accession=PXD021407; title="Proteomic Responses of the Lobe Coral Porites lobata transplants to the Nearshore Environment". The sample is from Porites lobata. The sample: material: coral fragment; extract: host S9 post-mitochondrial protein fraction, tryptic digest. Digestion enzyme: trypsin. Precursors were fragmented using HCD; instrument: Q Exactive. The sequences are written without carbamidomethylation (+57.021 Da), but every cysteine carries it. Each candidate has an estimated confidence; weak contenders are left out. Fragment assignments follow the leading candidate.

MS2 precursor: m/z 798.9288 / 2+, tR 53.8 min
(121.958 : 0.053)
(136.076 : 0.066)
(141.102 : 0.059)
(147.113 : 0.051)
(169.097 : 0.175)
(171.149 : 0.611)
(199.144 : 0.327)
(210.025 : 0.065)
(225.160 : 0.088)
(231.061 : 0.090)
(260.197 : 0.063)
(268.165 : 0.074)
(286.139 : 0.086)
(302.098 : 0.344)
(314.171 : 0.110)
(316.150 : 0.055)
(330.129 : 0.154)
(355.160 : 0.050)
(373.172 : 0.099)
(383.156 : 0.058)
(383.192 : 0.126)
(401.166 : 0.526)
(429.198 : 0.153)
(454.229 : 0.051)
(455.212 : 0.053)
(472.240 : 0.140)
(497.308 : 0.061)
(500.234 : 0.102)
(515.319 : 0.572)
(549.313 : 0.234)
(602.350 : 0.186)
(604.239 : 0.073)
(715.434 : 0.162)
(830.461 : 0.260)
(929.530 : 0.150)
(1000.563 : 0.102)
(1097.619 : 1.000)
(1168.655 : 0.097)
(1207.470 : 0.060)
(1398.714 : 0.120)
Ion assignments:
ion	m/z
y1	147.113
y2	260.197
y5	515.319
y6	602.350
y7	715.434
y8	830.461
y9	929.530
y10	1000.563
y11	1097.619
y11^2	549.313
y12	1168.655
y14	1398.714
b2	199.144
b3	314.171
b4	429.198
b5	500.234
y5-18	497.308
a2	171.149
a5	472.240
int. AP-28	141.102
int. AP	169.097
int. DD	231.061
int. PAV	268.165
int. AVD	286.139
int. DDA	302.098
int. DLS	316.150
int. VDD	330.129
int. DAPA	355.160
int. PAVD	383.192
int. VDDA	401.166
Best candidate: VVDDAPAVDLSPGTIK
Probability correct: 99%
Also possible: none
Elemental formula: C70H117N17O25 | Error: +1.5 ppm | Share of listed intensity explained: 90% | Observed mass: 1595.843 Da | Order taken from the database: P12-T14